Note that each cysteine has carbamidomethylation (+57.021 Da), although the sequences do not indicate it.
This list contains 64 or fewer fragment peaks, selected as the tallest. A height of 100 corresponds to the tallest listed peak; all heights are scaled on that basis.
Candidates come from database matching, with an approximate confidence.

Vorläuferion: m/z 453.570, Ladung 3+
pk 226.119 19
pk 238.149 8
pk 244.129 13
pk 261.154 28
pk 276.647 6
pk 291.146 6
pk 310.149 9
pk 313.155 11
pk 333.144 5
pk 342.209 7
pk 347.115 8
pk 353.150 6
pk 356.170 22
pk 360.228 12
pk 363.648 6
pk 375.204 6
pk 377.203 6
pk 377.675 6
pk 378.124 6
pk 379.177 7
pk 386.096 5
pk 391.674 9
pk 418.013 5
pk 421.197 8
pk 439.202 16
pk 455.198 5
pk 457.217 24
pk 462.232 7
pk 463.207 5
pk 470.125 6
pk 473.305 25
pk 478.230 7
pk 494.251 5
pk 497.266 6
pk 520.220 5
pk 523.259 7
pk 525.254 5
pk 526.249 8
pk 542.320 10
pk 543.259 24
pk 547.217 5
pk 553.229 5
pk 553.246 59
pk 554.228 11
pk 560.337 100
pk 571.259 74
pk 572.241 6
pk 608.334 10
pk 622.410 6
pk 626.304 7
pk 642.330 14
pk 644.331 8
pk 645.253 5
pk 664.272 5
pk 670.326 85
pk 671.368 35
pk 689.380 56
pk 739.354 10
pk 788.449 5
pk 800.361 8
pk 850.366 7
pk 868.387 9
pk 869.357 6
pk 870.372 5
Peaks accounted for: 261.154 (y2) | 473.305 (y4) | 560.337 (y5) | 689.380 (y6) | 788.449 (y7) | 356.170 (b3) | 457.217 (b4) | 571.259 (b5) | 670.326 (b6) | 244.129 (y2-17) | 671.368 (y6-18) | 439.202 (b4-18) | 553.246 (b5-18) | 554.228 (b5-17) | 391.674 (b7-17(2+)) | 868.387 (b8-18) | 642.330 (a6) | 310.149 (int. AHT)
Sequence: FAHTNVESLVNK (confidence 0.99)
Modified residues: none
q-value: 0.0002
From protein: Protein disulfide-isomerase A3 (PDIA3, P38657)
Protein positions: 184-195
Precursor neutral mass: 1357.688 Da

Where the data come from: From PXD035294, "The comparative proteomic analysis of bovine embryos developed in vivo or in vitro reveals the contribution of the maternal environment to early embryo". The sample derives from Bos taurus. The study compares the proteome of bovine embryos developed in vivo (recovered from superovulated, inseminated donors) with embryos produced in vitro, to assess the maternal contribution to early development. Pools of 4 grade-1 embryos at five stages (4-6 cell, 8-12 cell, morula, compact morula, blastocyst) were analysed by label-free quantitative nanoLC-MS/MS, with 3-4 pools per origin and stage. The enzyme used for digestion was trypsin. What were the spectra measured on? timsTOF.